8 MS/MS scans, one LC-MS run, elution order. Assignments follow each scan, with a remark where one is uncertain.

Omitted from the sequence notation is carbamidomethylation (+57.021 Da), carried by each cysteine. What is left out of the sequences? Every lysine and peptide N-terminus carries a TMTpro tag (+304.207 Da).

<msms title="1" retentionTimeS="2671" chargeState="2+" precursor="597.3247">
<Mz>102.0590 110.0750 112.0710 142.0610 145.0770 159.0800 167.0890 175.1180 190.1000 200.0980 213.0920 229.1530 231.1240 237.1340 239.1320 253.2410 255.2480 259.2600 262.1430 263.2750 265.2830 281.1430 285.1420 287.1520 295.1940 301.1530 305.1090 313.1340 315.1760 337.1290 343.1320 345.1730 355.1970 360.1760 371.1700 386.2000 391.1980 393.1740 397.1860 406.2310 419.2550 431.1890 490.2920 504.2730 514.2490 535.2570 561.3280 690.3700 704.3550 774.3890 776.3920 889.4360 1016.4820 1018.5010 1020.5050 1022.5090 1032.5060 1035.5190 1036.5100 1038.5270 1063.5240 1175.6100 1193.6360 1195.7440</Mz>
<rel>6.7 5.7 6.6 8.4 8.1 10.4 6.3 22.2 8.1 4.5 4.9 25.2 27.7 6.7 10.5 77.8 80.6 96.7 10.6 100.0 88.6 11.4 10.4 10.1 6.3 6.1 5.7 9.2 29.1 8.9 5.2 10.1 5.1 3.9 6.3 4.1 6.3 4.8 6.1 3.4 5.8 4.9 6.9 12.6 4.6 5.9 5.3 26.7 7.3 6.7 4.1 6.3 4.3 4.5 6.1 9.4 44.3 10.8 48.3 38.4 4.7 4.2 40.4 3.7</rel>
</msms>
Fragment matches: [(175.1180, "y1 +R"), (504.2730, "y4 +IES"), (704.3550, "y6 +AE"), (419.2550, "b1 +N"), (490.2920, "b2 +A"), (561.3280, "b3 +A"), (690.3700, "b4 +E"), (1193.6360, "parent")]
Candidate: NAAEIESR (fair, 75%) or something else (speculative, 25%)

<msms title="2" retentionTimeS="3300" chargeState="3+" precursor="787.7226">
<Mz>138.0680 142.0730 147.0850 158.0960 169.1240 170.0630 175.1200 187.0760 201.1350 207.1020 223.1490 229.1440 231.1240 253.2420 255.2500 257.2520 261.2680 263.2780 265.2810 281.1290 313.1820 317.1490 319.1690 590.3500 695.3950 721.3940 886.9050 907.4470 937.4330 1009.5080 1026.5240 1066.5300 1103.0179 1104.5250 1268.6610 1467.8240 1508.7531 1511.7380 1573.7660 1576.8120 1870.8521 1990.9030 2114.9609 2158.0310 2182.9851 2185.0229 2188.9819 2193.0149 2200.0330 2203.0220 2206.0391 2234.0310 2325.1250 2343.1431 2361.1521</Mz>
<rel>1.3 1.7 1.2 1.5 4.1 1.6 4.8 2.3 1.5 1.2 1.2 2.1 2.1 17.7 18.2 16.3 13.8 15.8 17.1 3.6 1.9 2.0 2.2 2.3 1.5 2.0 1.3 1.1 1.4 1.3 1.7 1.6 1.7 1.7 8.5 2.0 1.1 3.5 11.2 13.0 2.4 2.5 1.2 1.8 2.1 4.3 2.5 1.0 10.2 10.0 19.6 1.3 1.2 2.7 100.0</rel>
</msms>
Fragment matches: [(175.1200, "y1 +R"), (1026.5240, "y10"), (1268.6610, "y12 +NQ"), (1511.7380, "y15 +GAD"), (1870.8521, "y18 +VME"), (590.3500, "b3 +GEV"), (721.3940, "b4 +M"), (907.4470, "b6 +EG"), (1990.9030, "b17"), (695.3950, "y6-NH3"), (1009.5080, "y10-NH3"), (2361.1521, "parent")]
Candidate: GEVMEGADNQGAGEQGRPVR (good, 90%)

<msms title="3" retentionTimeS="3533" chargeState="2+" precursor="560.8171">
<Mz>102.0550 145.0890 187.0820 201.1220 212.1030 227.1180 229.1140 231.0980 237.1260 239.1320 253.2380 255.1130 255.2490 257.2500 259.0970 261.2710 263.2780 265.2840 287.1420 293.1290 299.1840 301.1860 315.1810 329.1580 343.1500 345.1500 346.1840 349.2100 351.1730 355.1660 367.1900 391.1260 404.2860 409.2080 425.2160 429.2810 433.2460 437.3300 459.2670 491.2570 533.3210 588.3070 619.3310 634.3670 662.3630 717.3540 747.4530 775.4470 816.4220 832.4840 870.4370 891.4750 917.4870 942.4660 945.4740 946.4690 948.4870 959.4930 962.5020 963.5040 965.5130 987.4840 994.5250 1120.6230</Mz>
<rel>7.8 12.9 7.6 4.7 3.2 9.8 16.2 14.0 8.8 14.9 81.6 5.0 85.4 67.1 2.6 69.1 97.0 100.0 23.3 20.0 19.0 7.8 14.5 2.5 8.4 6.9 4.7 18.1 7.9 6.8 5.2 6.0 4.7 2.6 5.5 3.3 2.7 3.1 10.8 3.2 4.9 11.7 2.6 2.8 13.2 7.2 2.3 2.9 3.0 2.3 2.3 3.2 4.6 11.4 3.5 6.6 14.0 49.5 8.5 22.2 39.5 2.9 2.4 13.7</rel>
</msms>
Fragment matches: [(346.1840, "y3 +GNR"), (459.2670, "y4 +L"), (588.3070, "y5 +E"), (717.3540, "y6 +E"), (404.2860, "b1 +V"), (533.3210, "b2 +E"), (662.3630, "b3 +E"), (775.4470, "b4 +L"), (832.4840, "b5 +G"), (329.1580, "y3-NH3"), (634.3670, "a3"), (747.4530, "a4"), (1120.6230, "parent"), (102.0550, "E immonium")]
Candidate: VEELGNR (tentative, 55%) or something else (tentative, 45%)

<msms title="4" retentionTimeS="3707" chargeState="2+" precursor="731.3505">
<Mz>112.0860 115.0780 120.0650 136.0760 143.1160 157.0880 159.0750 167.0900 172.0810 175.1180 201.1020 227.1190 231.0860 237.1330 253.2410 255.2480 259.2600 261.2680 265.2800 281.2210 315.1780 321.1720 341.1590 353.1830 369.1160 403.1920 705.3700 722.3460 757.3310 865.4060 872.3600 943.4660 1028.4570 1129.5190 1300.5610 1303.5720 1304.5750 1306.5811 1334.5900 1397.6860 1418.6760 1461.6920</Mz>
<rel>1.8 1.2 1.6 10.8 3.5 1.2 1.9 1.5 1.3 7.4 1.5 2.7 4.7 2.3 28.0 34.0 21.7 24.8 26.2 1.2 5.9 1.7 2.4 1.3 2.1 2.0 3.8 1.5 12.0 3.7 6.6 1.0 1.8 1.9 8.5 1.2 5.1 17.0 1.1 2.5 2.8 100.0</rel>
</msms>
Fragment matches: [(175.1180, "y1 +R"), (757.3310, "y6"), (872.3600, "y7 +D"), (705.3700, "b4"), (865.4060, "b5 +C"), (1028.4570, "b6 +Y"), (1129.5190, "b7 +T"), (315.1780, "y3-H2O"), (722.3460, "parent-H2O^2+"), (1461.6920, "parent"), (112.0860, "R-NH3 immonium"), (136.0760, "Y immonium")]
Candidate: GIDDCYTSAR (good, 90%)

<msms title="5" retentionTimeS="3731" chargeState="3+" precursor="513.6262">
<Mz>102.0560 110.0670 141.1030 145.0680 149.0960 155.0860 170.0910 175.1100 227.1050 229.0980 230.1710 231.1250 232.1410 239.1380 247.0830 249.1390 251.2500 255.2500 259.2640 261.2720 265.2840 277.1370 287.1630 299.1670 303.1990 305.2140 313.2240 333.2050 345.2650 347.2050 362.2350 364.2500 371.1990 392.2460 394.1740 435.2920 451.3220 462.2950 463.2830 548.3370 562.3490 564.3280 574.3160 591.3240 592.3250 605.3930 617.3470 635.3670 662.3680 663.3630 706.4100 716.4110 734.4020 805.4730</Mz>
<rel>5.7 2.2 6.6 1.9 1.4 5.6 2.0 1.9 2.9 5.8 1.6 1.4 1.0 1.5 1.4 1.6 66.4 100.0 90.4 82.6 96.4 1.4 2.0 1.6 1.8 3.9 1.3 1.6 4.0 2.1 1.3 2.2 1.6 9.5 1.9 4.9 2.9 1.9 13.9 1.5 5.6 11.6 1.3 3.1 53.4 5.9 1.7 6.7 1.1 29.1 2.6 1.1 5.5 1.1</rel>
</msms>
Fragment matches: [(451.3220, "y1 +K"), (605.3930, "y3 +AT(-18.01)"), (303.1990, "y3^2+"), (805.4730, "y5 +AE"), (574.3160, "y9^2+"), (392.2460, "b1 +S"), (463.2830, "b2 +A"), (592.3250, "b3 +E"), (663.3630, "b4 +A"), (734.4020, "b5 +A"), (364.2500, "a1"), (435.2920, "a2"), (564.3280, "a3"), (635.3670, "a4"), (102.0560, "E immonium"), (305.2140, "tag ion")]
Candidate: SAEAAAEAT(-18.01)K (good, 85%) or something else (speculative, 15%)

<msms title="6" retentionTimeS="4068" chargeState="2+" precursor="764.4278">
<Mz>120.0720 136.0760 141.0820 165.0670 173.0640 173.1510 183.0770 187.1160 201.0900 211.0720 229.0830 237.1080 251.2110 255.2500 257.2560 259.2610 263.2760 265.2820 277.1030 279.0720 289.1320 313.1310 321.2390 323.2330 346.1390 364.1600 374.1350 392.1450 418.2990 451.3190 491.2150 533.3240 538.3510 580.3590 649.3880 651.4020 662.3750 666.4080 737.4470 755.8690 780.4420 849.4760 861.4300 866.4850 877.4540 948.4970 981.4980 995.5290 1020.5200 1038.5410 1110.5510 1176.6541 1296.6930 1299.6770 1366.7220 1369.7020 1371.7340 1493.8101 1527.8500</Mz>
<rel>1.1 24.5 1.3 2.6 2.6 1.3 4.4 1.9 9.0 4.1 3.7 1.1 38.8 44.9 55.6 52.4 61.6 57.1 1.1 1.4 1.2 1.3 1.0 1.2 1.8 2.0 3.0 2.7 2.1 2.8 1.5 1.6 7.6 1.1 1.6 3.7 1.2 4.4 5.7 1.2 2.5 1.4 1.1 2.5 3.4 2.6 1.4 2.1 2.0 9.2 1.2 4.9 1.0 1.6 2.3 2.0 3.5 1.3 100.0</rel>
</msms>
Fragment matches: [(451.3190, "y1 +K"), (580.3590, "y2 +E"), (651.4020, "y3 +A"), (780.4420, "y4 +E"), (995.5290, "y6 +QS"), (1110.5510, "y7 +D"), (418.2990, "b1 +L"), (533.3240, "b2 +D"), (877.4540, "b5 +QSE"), (948.4970, "b6 +A"), (849.4760, "y5-H2O"), (1527.8500, "parent")]
Candidate: LDQSEAEK (fair, 75%) or something else (speculative, 25%)

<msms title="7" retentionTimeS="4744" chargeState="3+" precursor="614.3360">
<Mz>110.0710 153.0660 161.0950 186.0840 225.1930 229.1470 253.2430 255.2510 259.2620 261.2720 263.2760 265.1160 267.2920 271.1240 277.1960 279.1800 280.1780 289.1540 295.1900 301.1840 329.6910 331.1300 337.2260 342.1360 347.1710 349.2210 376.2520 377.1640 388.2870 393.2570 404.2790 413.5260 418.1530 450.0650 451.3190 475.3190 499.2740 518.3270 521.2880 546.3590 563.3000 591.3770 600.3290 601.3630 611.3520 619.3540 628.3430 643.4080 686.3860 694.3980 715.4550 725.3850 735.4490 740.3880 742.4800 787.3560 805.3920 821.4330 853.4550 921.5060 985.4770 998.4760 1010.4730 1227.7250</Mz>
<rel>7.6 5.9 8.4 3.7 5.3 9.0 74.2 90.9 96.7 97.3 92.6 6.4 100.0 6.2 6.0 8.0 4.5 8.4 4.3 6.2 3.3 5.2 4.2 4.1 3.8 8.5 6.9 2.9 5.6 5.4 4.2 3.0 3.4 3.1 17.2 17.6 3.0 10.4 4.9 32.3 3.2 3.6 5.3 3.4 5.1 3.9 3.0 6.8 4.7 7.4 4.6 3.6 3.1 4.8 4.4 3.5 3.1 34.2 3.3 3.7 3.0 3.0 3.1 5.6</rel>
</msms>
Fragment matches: [(451.3190, "y1 +K"), (611.3520, "y2 +C"), (740.3880, "y3 +E"), (998.4760, "y5 +EE"), (376.2520, "b1 +A"), (475.3190, "b2 +V"), (546.3590, "b3 +A"), (643.4080, "b4 +P"), (742.4800, "b5 +V")]
Candidate: AVAPVTEEECK (good, 90%)

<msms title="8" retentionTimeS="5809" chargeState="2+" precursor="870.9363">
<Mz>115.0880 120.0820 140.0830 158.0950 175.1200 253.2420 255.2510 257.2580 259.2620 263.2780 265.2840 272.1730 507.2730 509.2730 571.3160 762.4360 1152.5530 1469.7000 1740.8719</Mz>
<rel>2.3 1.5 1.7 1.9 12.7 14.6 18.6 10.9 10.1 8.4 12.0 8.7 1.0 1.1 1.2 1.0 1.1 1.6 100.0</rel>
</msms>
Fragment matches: [(175.1200, "y1 +R"), (272.1730, "y2 +P"), (571.3160, "y5 +IAD"), (507.2730, "b2 +SD"), (1469.7000, "b11"), (158.0950, "y1-NH3"), (1152.5530, "b8-H2O"), (1740.8719, "parent"), (120.0820, "F immonium")]
Candidate: SDSNEFSVIADPR (good, 90%)

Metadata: The sample analysed here came from Cricetulus griseus. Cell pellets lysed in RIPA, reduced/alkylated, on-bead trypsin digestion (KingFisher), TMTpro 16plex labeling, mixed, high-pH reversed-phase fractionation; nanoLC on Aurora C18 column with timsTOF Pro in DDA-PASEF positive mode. Sample conditions: run type: fraction series; strain: CHO-K1 GS; material: cells; extract: tryptic peptides, high pH reversed-phase fraction; fraction: fraction 1. Enzymatic digestion was performed using trypsin. The experiment used timsTOF Pro as its mass spectrometer.